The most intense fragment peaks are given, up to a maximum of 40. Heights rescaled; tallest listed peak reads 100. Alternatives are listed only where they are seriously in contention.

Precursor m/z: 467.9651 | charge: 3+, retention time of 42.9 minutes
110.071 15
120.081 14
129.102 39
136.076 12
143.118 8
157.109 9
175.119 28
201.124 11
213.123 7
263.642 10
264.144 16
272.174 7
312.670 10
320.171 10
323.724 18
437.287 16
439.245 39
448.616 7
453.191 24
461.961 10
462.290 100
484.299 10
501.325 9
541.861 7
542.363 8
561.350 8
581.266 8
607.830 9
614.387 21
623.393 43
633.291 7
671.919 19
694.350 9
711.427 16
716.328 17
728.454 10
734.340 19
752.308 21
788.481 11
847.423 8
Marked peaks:
parent-NH3³⁺: 462.29
y11²⁺: 623.39
y1: 175.12
b11²⁺: 614.39
y7-NH3: 711.43
imm(Y): 136.08
b7: 788.48
parent-H2O³⁺: 461.96
b2: 320.17
y4-NH3: 484.30
y7: 728.45
y4: 501.33
y1-H2O: 157.11
y10²⁺ iso1: 542.36
b4: 561.35
y10²⁺: 541.86
b4-H2O²⁺: 272.17
Likeliest peptide: RYKLLGGLAVRR
ID confidence: high
Intensity explained: 48% | Bonds covered: 7 of 11 | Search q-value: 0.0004 | Protein: Small ribosomal subunit protein uS3 (RPS3, P23396) | Position in protein: 106-117 | Species: Homo sapiens

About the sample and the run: The analysed material came from Homo sapiens. Conditions of this sample: extract: HLA-I bound peptides (immunoprecipitation). Measurement was carried out with no protease digestion. Which instrument and fragmentation? Orbitrap Fusion Lumos and HCD.